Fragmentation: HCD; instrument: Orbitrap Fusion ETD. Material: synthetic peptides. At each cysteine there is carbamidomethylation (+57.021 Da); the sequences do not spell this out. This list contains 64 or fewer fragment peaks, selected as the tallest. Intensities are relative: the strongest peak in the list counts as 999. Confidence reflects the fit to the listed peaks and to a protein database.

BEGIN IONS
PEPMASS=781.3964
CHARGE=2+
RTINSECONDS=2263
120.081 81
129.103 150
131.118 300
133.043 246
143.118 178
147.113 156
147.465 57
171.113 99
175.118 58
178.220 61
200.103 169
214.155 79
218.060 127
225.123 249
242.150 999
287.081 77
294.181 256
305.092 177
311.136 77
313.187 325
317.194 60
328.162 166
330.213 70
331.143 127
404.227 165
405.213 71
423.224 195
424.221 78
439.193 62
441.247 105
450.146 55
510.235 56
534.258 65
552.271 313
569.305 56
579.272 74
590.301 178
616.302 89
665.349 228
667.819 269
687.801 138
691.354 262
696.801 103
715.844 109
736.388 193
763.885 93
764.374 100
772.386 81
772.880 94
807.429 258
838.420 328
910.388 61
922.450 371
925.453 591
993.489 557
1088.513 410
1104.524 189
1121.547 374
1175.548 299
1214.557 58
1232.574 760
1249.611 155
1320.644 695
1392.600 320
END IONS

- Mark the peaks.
  147.113 y1 | 294.181 y2 | 423.224 y3 | 552.271 y4 | 665.349 y5 | 736.388 y6 | 807.429 y7 | 922.450 y8 | 993.489 y9 | 1121.547 y10 | 1249.611 y11 | 1320.644 y12 | 242.150 b2 | 313.187 b3 | 441.247 b4 | 569.305 b5 | 129.103 y1-H2O | 405.213 y3-H2O | 534.258 y4-H2O | 1104.524 y10-NH3 | 1232.574 y11-NH3 | 616.302 y11-H2O^2+ | 715.844 y13-H2O^2+ | 225.123 b2-NH3 | 424.221 b4-NH3 | 214.155 a2 | 772.386 prec-H2O^2+ | 772.880 prec-NH3^2+ | 200.103 internal QA | 328.162 internal QAQ | 120.081 immonium F

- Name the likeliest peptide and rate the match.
  LQAQQADAALEEFK (0.99)
Probably co-isolated: AVCGSYSFTWSAAR [z=2] - 171.113 b2 | 175.118 y1 | 317.194 y3 | 331.143 b3 | 404.227 y4 | 590.301 y5 | 691.354 y6 | 838.420 y7 | 925.453 y8 | 1088.513 y9 | 1175.548 y10 | 1392.600 y12